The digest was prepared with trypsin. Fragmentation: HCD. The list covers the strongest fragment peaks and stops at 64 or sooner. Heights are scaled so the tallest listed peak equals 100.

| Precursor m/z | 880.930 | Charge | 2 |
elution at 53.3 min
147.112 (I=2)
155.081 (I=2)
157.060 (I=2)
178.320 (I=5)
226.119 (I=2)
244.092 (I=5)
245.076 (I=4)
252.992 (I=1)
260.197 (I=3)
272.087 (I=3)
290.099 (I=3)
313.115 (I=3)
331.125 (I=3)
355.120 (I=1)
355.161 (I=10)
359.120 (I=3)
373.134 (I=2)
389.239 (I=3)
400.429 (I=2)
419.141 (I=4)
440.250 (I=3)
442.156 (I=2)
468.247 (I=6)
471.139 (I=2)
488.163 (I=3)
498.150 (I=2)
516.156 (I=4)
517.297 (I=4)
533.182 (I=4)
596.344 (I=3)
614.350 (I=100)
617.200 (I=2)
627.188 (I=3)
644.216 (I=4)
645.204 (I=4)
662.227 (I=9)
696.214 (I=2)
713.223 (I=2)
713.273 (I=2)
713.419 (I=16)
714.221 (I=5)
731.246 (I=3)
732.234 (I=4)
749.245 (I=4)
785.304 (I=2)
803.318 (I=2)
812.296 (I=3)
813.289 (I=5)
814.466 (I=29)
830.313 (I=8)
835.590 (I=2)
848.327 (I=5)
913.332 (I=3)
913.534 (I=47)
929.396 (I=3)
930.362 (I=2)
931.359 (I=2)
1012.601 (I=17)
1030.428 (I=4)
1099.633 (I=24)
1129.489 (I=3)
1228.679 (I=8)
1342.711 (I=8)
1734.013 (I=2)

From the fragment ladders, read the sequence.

The 2+ precursor at m/z 880.930 corresponds to a neutral mass of 1759.845 Da.

We read the y series from the C-terminus, starting from water plus a proton (19.018):
y1 147.112: +128.094 = K
y2 260.197: +113.085 = L/I
y3 389.239: +129.042 = E
y? 517.297: +128.058 = a gap that fits Q, or A + G (order open)
y? 614.350: +97.053 = P
y? 713.419: +99.069 = V
y? 814.466: +101.047 = T
y? 913.534: +99.068 = V
y? 1012.601: +99.067 = V
y? 1099.633: +87.032 = S
y? 1228.679: +129.046 = E
y? 1342.711: +114.032 = N
MH+ exceeds the last y ion by 418.14, corresponding to a gap, left open

b ladder (N-terminus first), start = proton (1.007):
b? 290.099: +289.092 = a gap, left open
b? 419.141: +129.042 = E
b? 533.182: +114.041 = N
b? 662.227: +129.045 = E
b? 848.327: +186.100 = a gap that fits S + V (order open)

Reading, N- to C-terminus: <gap 289.092>ENESVVTVP<gap 128.058>ELK (unresolved stretches are given as masses). Mass does not tell L from I, so L stands for either.

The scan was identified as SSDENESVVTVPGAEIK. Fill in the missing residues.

The gap of 289.092 is SSD, calculated 289.091.
The gap of 128.058 is GA, calculated 128.059.
The whole peptide comes to 1759.848 Da, against 1759.845 measured.

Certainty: very strong
Peak assignments:
y1+ 147.112
int PG 155.081
b2-H2O+ 157.060
int PGA 226.119
int EN 244.092
int DE 245.076
y2+ 260.197
b3-H2O+ 272.087
b3+ 290.099
int NES-H2O 313.115
int NES 331.125
int PGAE 355.161
int DEN 359.120
int ENE 373.134
y3+ 389.239
b4+ 419.141
int PGAEI 468.247
int DENE 488.163
b5-NH3+ 516.156
y5+ 517.297
b5+ 533.182
y6-H2O+ 596.344
y6+ 614.350
b6-H2O+ 644.216
b6-NH3+ 645.204
b6+ 662.227
y7+ 713.419
b7-H2O+ 731.246
b7-NH3+ 732.234
y8+ 814.466
b8-H2O+ 830.313
b8+ 848.327
y9+ 913.534
b9-NH3+ 930.362
b9-NH3+ 13C 931.359
y10+ 1012.601
b10-H2O+ 1030.428
y11+ 1099.633
b11-H2O+ 1129.489
y12+ 1228.679
y13+ 1342.711